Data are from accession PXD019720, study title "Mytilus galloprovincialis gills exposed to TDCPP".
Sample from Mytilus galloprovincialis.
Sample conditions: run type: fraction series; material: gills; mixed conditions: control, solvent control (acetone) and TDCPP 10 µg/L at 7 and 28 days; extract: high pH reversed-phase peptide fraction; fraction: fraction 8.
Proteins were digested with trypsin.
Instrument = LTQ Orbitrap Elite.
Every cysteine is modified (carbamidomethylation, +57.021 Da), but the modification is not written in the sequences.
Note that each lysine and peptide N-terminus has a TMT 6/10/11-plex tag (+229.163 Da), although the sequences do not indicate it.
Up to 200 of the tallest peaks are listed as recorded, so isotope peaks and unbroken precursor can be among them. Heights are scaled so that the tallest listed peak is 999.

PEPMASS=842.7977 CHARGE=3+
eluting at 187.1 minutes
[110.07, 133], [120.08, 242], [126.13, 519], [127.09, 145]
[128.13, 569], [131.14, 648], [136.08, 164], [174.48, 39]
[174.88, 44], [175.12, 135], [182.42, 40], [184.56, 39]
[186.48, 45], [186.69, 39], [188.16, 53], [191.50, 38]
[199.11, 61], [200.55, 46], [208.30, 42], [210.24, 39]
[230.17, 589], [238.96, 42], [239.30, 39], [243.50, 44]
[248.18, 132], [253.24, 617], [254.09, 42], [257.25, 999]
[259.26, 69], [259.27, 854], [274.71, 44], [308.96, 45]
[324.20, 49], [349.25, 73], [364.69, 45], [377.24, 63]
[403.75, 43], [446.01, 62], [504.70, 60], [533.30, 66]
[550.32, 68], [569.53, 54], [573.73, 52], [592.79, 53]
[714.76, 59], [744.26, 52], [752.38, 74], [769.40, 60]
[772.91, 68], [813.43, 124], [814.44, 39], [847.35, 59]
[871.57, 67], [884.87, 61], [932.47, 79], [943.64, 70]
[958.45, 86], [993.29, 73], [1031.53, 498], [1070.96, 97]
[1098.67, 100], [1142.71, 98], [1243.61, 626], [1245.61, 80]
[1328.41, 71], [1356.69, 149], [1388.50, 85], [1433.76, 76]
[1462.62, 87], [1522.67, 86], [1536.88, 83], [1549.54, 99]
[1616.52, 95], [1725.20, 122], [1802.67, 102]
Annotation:
imm F	120.08
reporter	126.13
reporter	128.13
reporter	131.14
imm Y	136.08
y(1)	175.12
cleaved tag	230.17
a(1)	349.25
b(1)	377.24
y(6)	769.40
b(5)	813.43
b(5) isotope	814.44
y(7)	932.47
y(8)	1031.53
y(10)	1243.61
y(11)	1356.69
Potential peptides:
1. FSTTFKLPDVYGVYQFR: secure, 99%
Modified residues: only the fixed ones
Chemical formula: C116[13C]8H182N24[15N]2O30
Calculated mass: 2525.3724 Da
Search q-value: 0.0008
Stretches of unproven order: S2-F5, P8-D9, G12-F16